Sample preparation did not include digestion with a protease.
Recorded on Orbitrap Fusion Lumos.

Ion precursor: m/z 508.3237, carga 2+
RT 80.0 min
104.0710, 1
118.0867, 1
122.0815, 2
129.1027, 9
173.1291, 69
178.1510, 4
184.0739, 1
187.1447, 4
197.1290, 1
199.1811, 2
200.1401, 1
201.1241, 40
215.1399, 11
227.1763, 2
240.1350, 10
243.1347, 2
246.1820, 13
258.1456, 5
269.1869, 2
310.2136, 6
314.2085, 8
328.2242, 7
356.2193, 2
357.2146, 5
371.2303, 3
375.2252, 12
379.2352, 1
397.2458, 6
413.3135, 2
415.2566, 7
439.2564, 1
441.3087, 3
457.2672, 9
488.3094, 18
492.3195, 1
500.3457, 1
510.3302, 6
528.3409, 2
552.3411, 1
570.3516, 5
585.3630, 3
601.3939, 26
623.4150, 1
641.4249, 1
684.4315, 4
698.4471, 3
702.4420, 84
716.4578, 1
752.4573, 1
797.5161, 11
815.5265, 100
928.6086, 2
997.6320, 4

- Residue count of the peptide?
  Residue count: 9.

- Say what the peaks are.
  118.0867 -> y1 +V, 246.1820 -> y2 +K, 375.2252 -> y3 +E, 488.3094 -> y4 +I, 601.3939 -> y5 +L, 702.4420 -> y6 +T, 815.5265 -> y7 +I, 928.6086 -> y8 +L, 201.1241 -> b2 +SL, 314.2085 -> b3 +I, 415.2566 -> b4 +T, 528.3409 -> b5 +L, 641.4249 -> b6 +I, 357.2146 -> y3-H2O, 684.4315 -> y6-H2O, 797.5161 -> y7-H2O, 397.2458 -> b4-H2O, 510.3302 -> b5-H2O, 623.4150 -> b6-H2O, 752.4573 -> b7-H2O, 173.1291 -> a2, 500.3457 -> a5, 187.1447 -> IT-CO internal, 197.1290 -> IT-H2O internal, 199.1811 -> LI-CO internal, 215.1399 -> IT internal, 227.1763 -> LI internal, 240.1350 -> EK-H2O internal, 243.1347 -> IE internal, 258.1456 -> EK internal, 310.2136 -> LIT-H2O internal, 328.2242 -> LIT internal, 356.2193 -> LIE internal, 371.2303 -> IEK internal, 441.3087 -> LITL internal, 457.2672 -> TLIE internal

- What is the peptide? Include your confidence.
  SLITLIEKV [99%]

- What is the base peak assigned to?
  The signal at m/z 815.5265 corresponds to y7, namely the last 7 residues (ITLIEKV), charge 1+.

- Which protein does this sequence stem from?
  Carboxypeptidase D (CPD, O75976), residues 372 to 380.